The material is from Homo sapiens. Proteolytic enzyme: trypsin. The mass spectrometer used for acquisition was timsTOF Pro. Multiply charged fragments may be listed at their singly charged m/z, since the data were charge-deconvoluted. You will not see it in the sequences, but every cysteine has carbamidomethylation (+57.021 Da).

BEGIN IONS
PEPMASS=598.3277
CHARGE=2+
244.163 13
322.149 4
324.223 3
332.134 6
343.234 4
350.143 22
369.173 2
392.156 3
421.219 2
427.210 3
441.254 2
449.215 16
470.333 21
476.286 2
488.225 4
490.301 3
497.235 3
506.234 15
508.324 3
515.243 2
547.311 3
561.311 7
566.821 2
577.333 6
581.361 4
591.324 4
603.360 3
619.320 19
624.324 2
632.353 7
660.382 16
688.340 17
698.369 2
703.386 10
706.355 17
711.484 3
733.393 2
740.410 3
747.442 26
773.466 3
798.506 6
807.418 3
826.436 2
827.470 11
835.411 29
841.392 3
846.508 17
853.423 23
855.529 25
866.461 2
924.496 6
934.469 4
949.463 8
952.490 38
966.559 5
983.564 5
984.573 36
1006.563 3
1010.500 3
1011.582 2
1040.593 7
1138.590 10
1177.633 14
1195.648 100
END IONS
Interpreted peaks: 449.215 [y4]; 706.355 [y6]; 807.418 [y7]; 490.301 [b4]; 747.442 [b6]; 688.340 [y6-H2O]; 1195.648 [precursor]
Proposed peptides:
1. KFITEKMGNK, probability 40%
Precursor neutral mass: 1194.641 Da